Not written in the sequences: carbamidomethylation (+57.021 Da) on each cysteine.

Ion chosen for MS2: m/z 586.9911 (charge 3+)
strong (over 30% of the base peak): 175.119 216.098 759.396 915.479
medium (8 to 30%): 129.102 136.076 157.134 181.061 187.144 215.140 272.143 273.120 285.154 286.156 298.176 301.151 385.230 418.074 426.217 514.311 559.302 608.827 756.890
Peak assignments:
- 175.119: y1 +R
- 514.311: y4 +PNK
- 759.396: y6 +MN
- 915.479: y8 +GV
- 608.827: y11(2+) +TTV
- 216.098: b2 +SQ
- 187.144: int. LT-CO
- 215.140: int. LT
Putative peptide: SQLTLTTVGVMNPNKR - fairly confident
Modified residues: none
Chemical formula: C74H131N23O24S
Theoretical neutral mass: 1757.9458 Da
Matched intensity: 61%
Cleavages seen: 6 of 15
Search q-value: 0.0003
From protein: GT1 family glyscosyl transferase (CCNA_01055, A0A0H3C5D1)
Residues: 210-225
Protein's organism: Caulobacter vibrioides
Residues whose order the peaks leave open: S1-Q2, L3-L5, T6-V8, G9-V10, M11-N12, P13-K15

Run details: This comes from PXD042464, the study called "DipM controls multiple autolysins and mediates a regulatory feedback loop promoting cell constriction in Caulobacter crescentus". This sample is of Caulobacter vibrioides origin. Digestion: trypsin. Instrument used: Q Exactive Plus. Fragmentation used: HCD.